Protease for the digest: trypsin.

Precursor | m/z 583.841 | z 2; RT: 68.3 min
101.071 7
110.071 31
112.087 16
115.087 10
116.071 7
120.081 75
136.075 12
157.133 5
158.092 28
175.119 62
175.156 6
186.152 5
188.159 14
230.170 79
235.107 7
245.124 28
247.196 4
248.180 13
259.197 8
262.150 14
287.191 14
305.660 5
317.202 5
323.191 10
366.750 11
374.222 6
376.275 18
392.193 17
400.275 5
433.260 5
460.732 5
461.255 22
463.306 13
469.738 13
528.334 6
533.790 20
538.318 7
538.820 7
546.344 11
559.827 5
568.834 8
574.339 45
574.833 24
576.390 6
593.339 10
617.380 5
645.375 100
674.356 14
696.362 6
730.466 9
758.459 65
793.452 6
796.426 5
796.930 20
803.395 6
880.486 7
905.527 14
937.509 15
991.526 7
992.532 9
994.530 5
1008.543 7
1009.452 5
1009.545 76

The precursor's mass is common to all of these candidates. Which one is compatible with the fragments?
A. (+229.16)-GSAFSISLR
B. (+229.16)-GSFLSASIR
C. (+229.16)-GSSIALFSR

Select C ((+229.16)-GSSIALFSR). For the b and y ions, the match counts are 5 for A, 5 for B and 12 for C.

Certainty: confident, 99%
Ion assignments:
immonium R-NH3	112.087
immonium F	120.081
y_1-NH3	158.092
y_1	175.119
intact tag	230.170
internal-FS	235.107
y_2-NH3	245.124
a_1	259.197
y_2	262.150
b_1	287.191
b_2	374.222
y_3-NH3	392.193
a_3	433.260
b_3	461.255
a_4	546.344
b_4	574.339
precursor-H2O^2	574.833
y_5	593.339
a_5	617.380
b_5	645.375
a_6	730.466
b_6	758.459
y_7	793.452
y_8	880.486
b_7	905.527